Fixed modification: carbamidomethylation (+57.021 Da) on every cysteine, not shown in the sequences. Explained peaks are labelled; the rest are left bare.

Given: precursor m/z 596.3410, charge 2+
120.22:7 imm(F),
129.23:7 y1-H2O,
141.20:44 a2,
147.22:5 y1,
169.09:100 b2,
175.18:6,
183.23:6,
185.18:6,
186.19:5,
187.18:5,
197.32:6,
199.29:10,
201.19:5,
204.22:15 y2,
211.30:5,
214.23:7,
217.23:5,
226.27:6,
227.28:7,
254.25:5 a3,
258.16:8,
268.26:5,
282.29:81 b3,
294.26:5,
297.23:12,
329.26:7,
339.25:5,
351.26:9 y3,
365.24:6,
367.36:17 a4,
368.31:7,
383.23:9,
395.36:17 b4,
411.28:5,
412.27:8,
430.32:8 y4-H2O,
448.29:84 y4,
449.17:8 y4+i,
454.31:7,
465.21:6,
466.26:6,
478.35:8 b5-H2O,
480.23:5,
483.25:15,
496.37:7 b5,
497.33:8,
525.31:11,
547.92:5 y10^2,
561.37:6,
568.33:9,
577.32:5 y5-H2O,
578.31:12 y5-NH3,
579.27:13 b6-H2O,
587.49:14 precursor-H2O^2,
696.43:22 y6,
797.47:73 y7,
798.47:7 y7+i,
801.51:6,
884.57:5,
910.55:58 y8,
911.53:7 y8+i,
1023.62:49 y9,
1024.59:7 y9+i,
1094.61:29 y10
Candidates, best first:
1. PALLTTFPFGK, 0.99
Mods: none; Monoisotopic mass: 1190.6699 Da; Matched intensity: 75%; Backbone bonds with an ion: 9 of 10; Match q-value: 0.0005; Residues whose order the peaks leave open: T6-F7

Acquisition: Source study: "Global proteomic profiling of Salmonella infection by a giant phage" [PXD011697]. Recorded for this sample: organism: Salmonella enterica serovar Typhimurium; material: cells; medium: M9CA medium with glucose. Proteolysis: trypsin. The spectra were recorded on Orbitrap Fusion Lumos. Fragment m/z values are accurate only to about 0.5.